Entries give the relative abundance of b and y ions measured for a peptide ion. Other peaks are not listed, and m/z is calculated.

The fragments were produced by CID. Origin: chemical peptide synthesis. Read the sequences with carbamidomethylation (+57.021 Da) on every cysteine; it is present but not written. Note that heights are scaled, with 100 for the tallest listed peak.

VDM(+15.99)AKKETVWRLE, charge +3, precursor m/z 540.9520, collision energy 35
603.325   100 = y4
761.390   50 = y12^2
703.877   43 = y11^2
737.398   35 = b12^2
509.766   33 = b9^2
630.359   33 = y10^2
702.393   33 = y5
460.231   26 = b8^2
803.441   19 = y6
409.707   17 = b7^2
417.246   15 = y3
689.365   15 = b6
530.793   13 = y8^2
594.840   11 = y9^2
215.103   9 = b2
362.138   9 = b3
433.175   7 = b4
680.856   7 = b11^2
932.484   7 = y7
351.700   6 = y5^2
466.745   6 = y7^2
602.805   6 = b10^2
818.408   6 = b7
261.145   4 = y2
345.186   4 = b6^2
402.224   4 = y6^2
561.270   4 = b5
919.455   4 = b8
302.166   2 = y4^2

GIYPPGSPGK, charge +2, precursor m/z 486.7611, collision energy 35
401.708   100 = y8^2
639.346   96 = y7
334.176   39 = b3
802.409   17 = y8
320.177   12 = y7^2
542.293   7 = y6
301.187   5 = y3
672.335   5 = b7
171.113   4 = b2
431.229   4 = b4
458.250   2 = y9^2
826.409   1 = b9

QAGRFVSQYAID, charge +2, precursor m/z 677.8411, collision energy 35
554.780   100 = b10^2
611.322   93 = b11^2
1108.553   20 = b10
659.362   14 = b6
874.453   13 = b8
519.262   12 = b9^2
1037.516   10 = b9
247.129   7 = y2
481.229   6 = y4
696.320   4 = y6
746.394   4 = b7
795.388   4 = y7
609.288   3 = y5
318.166   2 = y3
560.294   2 = b5
613.812   2 = y11^2
1155.579   2 = y10
578.293   1 = y10^2

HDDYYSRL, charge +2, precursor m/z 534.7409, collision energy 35
816.389   100 = y6
931.416   78 = y7
253.093   59 = b2
701.362   54 = y5
469.194   46 = b7^2
368.120   24 = b3
375.235   11 = y3
694.247   8 = b5
351.184   4 = y5^2
781.279   3 = b6
288.203   1 = y2

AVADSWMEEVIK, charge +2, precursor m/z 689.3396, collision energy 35
1207.566   100 = y10
748.391   55 = y6
934.470   48 = y7
1136.529   45 = y9
1021.502   44 = y8
604.287   43 = y10^2
617.350   36 = y5
1231.566   34 = b11
488.308   23 = y4
1118.482   23 = b10
630.288   20 = b6
444.209   14 = b5
761.329   13 = b7
357.177   12 = b4
1019.414   11 = b9
359.265   10 = y3
890.371   10 = b8
260.197   7 = y2
653.821   7 = y11^2
242.150   6 = b3
511.255   4 = y8^2
568.768   1 = y9^2

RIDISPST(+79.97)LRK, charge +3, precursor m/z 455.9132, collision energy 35
585.336   100 = b5
391.202   59 = y6^2
498.303   54 = b4
385.219   53 = b3
342.676   40 = y5^2
434.718   26 = y7^2
416.298   23 = y3
491.260   22 = y8^2
781.397   17 = y6
293.171   16 = b5^2
684.344   15 = y5
341.698   14 = b6^2
610.313   14 = b10^2
147.113   9 = y1
597.312   9 = y4
208.653   8 = y3^2
303.214   8 = y2
270.192   7 = b2
299.160   7 = y4^2
605.316   6 = y10^2
548.774   5 = y9^2
682.388   5 = b6
769.420   3 = b7
249.655   2 = b4^2
532.263   2 = b9^2
193.113   1 = b3^2
475.721   1 = b8^2

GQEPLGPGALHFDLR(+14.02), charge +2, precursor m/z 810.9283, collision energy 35
653.867   100 = y12^2
1319.638   39 = b13
302.219   36 = y2
1039.568   30 = y9
1096.590   20 = y10
701.373   12 = y5
718.388   10 = y13^2
1306.727   9 = y12
564.314   7 = y4
582.288   7 = b6
548.799   6 = y10^2
920.484   5 = b10
1057.542   5 = b11
520.288   3 = y9^2
525.267   3 = b5
736.362   3 = b8
885.494   3 = y7
1432.722   3 = b14
315.130   2 = b3
417.246   2 = y3
605.341   2 = y11^2
942.516   2 = y8
1204.611   2 = b12
1209.674   2 = y11
814.457   1 = y6
1435.769   1 = y13

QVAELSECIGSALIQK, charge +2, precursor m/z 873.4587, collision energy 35
1118.587   100 = y10
1358.662   45 = b13
501.340   41 = y4
1245.578   38 = b12
1471.746   34 = b14
388.255   32 = y3
572.377   31 = y5
628.330   25 = b6
1174.541   21 = b11
1599.805   15 = b15
275.171   9 = y2
809.429   9 = y15^2
716.430   4 = y7
829.514   2 = y8
1030.487   2 = b9
1087.509   2 = b10
757.373   1 = b7
989.545   1 = y9

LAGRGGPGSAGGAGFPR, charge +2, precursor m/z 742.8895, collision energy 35
1087.528   100 = y13
1213.607   65 = b15
973.485   55 = y11
661.342   36 = y7
1030.506   32 = y12
732.379   26 = y8
398.251   21 = b4
1066.539   21 = b14
819.411   17 = y9
650.829   16 = y15^2
1009.517   15 = b13
272.172   14 = y2
476.262   13 = y4
487.246   10 = y11^2
512.294   10 = b6
604.320   10 = y6
686.347   10 = y16^2
824.437   10 = b10
876.432   10 = y10
547.299   8 = y5
881.459   8 = b11
938.480   8 = b12
1310.660   8 = b16
455.272   7 = b5
469.744   7 = b12^2
622.318   7 = y14^2
666.368   7 = b8
419.240   6 = y3
441.233   6 = b11^2
753.400   5 = b9
438.720   4 = y10^2
515.757   4 = y12^2
533.773   4 = b14^2
410.209   3 = y9^2
505.262   3 = b13^2
607.307   3 = b15^2
609.347   3 = b7
655.834   3 = b16^2
366.693   2 = y8^2
544.268   2 = y13^2
242.150   1 = b3
377.204   1 = b9^2

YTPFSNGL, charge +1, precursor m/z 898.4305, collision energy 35
634.320   100 = y6
710.314   4 = b6
767.336   3 = b7
509.239   2 = b4
596.271   2 = b5
390.198   1 = y4

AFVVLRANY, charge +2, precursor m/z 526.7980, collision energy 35
735.415   100 = y6
834.483   80 = y7
636.346   76 = y5
417.250   61 = b4
318.181   56 = b3
219.113   43 = b2
871.515   35 = b8
436.261   33 = b8^2
686.435   28 = b6
757.472   18 = b7
367.161   13 = y3
182.081   10 = y1
296.124   8 = y2
491.279   4 = y8^2
368.211   3 = y6^2
379.240   2 = b7^2
523.262   2 = y4

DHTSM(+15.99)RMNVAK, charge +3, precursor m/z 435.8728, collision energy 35
527.263   100 = y9^2
580.253   42 = b10^2
253.093   27 = b2
495.200   27 = b8^2
544.734   23 = b9^2
476.739   19 = y8^2
588.208   12 = b5
147.113   8 = y1
354.141   8 = b3
372.658   4 = b6^2
431.261   4 = y4
562.302   4 = y5
595.792   4 = y10^2

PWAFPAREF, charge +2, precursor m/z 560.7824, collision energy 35
837.425   100 = y7
619.320   94 = y5
284.139   54 = b2
766.388   45 = y6
355.176   40 = b3
502.245   36 = b4
478.243   14 = b8^2
1023.505   7 = y8
512.256   6 = y8^2
413.722   4 = b7^2
522.267   3 = y4
955.478   3 = b8
166.086   2 = y1
451.230   2 = y3
826.436   1 = b7